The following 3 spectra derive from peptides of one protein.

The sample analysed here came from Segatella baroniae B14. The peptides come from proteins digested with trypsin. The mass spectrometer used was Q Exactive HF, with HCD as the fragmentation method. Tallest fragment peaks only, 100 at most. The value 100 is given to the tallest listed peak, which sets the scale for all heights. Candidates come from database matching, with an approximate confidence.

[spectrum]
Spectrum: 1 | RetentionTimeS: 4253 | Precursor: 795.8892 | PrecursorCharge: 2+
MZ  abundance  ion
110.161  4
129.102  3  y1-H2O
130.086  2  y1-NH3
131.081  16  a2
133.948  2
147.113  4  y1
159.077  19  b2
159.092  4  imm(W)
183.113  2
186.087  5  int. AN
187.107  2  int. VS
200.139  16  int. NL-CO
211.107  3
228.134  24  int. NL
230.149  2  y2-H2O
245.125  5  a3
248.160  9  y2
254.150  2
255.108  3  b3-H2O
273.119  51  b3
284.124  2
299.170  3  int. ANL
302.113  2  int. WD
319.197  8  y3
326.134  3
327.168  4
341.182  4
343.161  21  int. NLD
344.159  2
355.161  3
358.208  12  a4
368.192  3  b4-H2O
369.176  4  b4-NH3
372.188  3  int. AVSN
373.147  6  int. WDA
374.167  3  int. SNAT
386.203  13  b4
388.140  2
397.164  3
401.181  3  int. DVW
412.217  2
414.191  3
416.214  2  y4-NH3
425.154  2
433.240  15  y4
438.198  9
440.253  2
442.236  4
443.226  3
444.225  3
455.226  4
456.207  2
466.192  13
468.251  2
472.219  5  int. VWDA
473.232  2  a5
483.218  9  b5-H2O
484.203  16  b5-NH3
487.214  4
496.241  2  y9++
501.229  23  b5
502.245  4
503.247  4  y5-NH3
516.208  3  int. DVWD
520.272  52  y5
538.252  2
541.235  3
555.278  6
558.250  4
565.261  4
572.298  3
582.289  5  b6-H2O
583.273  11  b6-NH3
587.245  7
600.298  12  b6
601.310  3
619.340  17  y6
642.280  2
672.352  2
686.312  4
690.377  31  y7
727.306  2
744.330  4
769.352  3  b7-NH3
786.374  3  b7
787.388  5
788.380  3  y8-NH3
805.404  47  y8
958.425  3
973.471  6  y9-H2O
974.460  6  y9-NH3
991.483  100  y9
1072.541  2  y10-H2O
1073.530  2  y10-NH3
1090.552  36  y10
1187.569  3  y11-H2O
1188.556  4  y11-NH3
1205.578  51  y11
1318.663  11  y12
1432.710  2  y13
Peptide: SANLDVWDAVSNATK (confident)

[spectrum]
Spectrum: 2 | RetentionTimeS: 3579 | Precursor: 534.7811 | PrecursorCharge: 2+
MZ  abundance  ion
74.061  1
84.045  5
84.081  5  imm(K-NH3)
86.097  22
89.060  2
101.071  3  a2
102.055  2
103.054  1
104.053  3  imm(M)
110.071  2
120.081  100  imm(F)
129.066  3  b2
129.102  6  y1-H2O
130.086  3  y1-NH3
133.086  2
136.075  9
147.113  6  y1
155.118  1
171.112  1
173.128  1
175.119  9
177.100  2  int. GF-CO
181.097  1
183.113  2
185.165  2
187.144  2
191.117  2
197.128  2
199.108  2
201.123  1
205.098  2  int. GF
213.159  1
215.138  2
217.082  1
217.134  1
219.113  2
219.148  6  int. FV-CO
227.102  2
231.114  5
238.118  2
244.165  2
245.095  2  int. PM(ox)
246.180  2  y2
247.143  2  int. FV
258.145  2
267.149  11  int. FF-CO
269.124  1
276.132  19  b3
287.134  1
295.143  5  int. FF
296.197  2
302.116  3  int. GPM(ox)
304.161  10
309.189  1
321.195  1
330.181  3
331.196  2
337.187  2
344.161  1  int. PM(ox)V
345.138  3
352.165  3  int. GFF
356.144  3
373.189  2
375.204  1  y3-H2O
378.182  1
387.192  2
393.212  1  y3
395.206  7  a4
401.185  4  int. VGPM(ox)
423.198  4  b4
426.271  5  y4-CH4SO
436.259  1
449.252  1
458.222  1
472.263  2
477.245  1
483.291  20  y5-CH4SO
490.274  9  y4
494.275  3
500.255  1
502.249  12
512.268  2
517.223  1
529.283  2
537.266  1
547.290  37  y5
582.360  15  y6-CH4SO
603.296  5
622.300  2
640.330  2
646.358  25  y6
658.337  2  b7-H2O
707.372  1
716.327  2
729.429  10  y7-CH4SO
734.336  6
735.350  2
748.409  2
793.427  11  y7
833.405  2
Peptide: AGFFVGPM(ox)VK (confident)

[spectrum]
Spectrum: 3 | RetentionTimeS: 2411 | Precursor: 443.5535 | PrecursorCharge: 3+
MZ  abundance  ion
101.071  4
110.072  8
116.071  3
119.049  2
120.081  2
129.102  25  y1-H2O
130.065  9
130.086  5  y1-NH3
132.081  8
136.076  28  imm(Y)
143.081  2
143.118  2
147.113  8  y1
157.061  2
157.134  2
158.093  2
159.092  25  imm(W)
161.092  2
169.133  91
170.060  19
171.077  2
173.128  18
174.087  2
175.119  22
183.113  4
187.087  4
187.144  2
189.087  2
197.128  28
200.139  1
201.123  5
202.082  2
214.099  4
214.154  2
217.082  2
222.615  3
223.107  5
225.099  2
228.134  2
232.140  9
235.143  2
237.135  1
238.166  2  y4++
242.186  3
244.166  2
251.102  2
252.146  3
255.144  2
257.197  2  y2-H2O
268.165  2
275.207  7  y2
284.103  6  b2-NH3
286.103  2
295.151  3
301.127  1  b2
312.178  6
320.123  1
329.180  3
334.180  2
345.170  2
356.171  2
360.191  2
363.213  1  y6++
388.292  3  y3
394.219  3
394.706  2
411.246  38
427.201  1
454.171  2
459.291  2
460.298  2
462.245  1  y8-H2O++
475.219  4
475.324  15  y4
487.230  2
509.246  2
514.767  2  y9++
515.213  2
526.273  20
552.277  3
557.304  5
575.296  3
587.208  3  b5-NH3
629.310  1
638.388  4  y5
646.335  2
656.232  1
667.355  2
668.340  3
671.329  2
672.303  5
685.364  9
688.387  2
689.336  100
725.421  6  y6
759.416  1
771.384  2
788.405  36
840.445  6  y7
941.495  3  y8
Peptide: WNSTDSYSLKK (confident)

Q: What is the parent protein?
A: Outer membrane protein beta-barrel domain-containing protein (PBR_2304, D8DU39).

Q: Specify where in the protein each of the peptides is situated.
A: AGFFVGPMVK (50-59), WNSTDSYSLKK (135-145), SANLDVWDAVSNATK (175-189).

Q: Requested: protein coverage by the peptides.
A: Together they cover 36 out of 206 residues (17%).